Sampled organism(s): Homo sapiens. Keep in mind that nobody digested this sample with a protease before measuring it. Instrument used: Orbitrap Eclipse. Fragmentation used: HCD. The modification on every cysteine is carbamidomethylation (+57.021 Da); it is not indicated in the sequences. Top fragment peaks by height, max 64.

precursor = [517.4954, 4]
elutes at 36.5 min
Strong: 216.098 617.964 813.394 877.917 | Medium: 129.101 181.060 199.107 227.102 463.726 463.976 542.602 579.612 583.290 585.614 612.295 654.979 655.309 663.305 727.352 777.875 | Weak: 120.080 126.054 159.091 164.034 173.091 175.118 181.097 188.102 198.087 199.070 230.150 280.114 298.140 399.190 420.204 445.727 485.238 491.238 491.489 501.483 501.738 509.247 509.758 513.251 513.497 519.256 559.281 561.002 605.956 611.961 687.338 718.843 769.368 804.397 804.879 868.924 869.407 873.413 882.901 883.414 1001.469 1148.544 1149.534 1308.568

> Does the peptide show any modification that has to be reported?
Negative.

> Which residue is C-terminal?
Arginine, written R.

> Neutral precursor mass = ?
In daltons, 2065.952, from (m/z − 1.00728) × 4.

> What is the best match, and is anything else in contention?
SQPEATKCFQWQRNMR, probability 99%

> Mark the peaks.
immonium F (120.080); immonium W (159.091); AT internal (173.091); y1 (175.118); a2 (188.102); b2-18 (198.087); b2-17 (199.070); PE-28 internal (199.107); b2 (216.098); PE internal (227.102); TK internal (230.150); PEA internal (298.140); PEAT internal (399.190); y3 (420.204); y6^2+ (445.727); y14^4+ (463.726); y14^4+ 13C (463.976); y10^3+ (485.238); y7^2+ (509.758); y12^3+ (542.602); y4-17 (559.281); y8^2+ (583.290); y13^3+ (585.614); y14^3+ (617.964); y9^2+ (663.305); y5-17 (687.338); y10-17^2+ (718.843); y10^2+ (727.352); y11-17^2+ (769.368); y11^2+ (777.875); y12-18^2+ (804.397); y12-17^2+ (804.879); y12^2+ (813.394); y13-17^2+ (869.407); y6-17 (873.413); y13^2+ (877.917); y7-17 (1001.469); y8-17 (1148.544); y9-17 (1308.568)